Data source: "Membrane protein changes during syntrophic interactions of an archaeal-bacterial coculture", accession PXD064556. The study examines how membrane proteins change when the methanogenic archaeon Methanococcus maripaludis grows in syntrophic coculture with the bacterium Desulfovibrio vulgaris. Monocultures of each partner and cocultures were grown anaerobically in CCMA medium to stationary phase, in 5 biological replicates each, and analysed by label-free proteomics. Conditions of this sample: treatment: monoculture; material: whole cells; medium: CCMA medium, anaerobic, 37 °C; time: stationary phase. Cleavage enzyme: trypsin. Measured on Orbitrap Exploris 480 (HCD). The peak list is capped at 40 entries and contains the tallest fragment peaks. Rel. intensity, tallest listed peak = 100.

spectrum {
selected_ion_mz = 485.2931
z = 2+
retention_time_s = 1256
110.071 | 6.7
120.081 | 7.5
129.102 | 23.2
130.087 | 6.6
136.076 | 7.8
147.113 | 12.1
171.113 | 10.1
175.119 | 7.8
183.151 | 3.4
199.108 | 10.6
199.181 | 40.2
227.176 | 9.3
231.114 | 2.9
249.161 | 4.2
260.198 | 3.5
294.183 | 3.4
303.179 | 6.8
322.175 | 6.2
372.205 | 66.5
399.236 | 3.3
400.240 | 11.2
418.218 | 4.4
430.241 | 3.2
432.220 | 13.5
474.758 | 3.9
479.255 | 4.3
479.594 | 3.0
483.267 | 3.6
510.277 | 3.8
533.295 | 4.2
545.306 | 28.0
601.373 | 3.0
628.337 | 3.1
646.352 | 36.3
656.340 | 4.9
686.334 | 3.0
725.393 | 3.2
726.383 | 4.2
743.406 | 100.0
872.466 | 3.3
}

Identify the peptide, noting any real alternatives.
{"IIPTIEGAR": "almost certain, 99%"}

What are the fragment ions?
ion	m/z
y1+	175.119
y3+	303.179
y4+	432.220
y5+	545.306
y6+	646.352
y7+	743.406
y7++	372.205
b2+	227.176
y6-H2O+	628.337
y7-H2O+	725.393
y7-NH3+	726.383
a2+	199.181
internal PT-CO	171.113
internal PT	199.108

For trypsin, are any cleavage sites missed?
No missed sites.

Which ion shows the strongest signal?
At m/z 743.406: y7+, corresponding to the last 7 residues (PTIEGAR), charge 1+.

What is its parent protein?
Phosphoadenosine phosphosulfate sulfotransferase putative (MMP0941, Q6LYP7, Methanococcus maripaludis), residues 109 to 117.